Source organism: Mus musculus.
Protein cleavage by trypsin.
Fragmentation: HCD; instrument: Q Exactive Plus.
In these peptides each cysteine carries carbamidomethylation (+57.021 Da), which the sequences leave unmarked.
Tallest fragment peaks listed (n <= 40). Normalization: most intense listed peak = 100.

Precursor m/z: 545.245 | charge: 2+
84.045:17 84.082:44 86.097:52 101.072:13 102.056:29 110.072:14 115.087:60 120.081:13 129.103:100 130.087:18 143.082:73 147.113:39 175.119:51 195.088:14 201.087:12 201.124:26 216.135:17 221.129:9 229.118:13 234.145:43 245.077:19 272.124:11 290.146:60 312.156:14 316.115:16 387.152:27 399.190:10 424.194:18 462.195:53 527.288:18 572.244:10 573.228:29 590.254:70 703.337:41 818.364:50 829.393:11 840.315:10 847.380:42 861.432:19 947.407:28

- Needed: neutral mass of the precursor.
  Multiplying (m/z − 1.00728) by 2 gives a neutral mass of 1088.475 Da.

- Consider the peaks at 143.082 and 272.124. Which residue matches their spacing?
  Observed difference: 129.042. Matching residue: glutamate (E). Residue mass: 129.043.

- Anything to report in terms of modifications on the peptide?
  No, none to report.

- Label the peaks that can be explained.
  y1 +R (175.119) | y2 +D (290.146) | y4 +GD (462.195) | y5 +Q (590.254) | y6 +I (703.337) | y7 +D (818.364) | y8 +E (947.407) | b2 +AA (143.082) | b3 +E (272.124) | b4 +D (387.152) | y5-H2O (572.244) | y5-NH3 (573.228) | a2 (115.087) | internal AE (201.087) | internal DI-CO (201.124) | internal DI (229.118) | internal ED (245.077) | internal AED (316.115) | imm(E-H2O) (84.045) | imm(L/I) (86.097) | imm(Q) (101.072) | imm(E) (102.056)

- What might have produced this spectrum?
  AAEDIQGDDR
Reliability: 0.99
Other candidates: none in contention

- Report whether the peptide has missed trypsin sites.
  No, none.

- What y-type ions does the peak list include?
  y1, y2, y4, y5, y6, y7 and y8.